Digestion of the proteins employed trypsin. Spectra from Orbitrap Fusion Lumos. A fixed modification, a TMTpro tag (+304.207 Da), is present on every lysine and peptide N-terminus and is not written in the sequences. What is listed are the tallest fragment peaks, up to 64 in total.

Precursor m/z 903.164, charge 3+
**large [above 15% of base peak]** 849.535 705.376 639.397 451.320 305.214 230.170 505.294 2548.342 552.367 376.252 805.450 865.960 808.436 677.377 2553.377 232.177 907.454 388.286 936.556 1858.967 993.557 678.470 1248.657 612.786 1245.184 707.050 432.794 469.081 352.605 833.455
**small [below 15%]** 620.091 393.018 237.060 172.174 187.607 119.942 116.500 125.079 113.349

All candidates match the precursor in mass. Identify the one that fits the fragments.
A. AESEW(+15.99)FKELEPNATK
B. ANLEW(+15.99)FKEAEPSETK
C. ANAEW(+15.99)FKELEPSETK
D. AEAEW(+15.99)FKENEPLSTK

Selected: D, AEAEW(+15.99)FKENEPLSTK. Matched b and y ion counts: 4 for A, 3 for B, 3 for C and 10 for D.

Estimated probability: 0.90
Peak assignments:
* 305.214 = cleaved tag
* 376.252 = b1
* 451.320 = y1
* 505.294 = b2
* 552.367 = y2
* 639.397 = y3
* 677.377 = a4
* 705.376 = b4
* 808.436 = b8++
* 849.535 = y5
* 907.454 = b5
* 993.557 = y11-NH3++
* 1858.967 = b10